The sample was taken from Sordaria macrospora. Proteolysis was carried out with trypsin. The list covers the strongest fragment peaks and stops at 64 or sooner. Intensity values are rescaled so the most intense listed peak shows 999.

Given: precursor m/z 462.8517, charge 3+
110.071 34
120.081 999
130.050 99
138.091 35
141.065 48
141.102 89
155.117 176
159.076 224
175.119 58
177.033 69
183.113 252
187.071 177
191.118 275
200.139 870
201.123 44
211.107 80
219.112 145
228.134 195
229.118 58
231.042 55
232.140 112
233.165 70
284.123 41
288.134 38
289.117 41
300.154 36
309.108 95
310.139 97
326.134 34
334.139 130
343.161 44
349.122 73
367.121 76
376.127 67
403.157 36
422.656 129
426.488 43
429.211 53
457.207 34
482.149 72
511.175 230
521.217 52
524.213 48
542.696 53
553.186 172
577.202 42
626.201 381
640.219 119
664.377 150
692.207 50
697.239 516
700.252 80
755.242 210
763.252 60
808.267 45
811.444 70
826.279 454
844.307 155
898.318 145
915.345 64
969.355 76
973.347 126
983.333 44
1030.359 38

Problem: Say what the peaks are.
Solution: 175.12 [y1 +R]; 232.14 [y2 +G]; 640.22 [y3 +C[Glutathione]]; 755.24 [y4 +D]; 826.28 [y5 +A]; 973.35 [y6 +F]; 228.13 [b2 +NL]; 343.16 [b3 +D]; 808.27 [y5-H2O]; 211.11 [b2-NH3]; 326.13 [b3-NH3]; 200.14 [a2]; 300.15 [int LDA]; 334.14 [int DAF]; 120.08 [F immonium]

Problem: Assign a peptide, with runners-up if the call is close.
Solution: NLDAFADC[Glutathione]GR
Match confidence: 0.90

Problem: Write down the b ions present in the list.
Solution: b2 and b3.

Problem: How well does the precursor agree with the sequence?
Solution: Calculated m/z 462.8519 implies an error of -0.5 ppm.

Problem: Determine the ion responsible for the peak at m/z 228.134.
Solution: The signal at m/z 228.134 corresponds to b2, namely the first 2 residues (NL), charge 1+.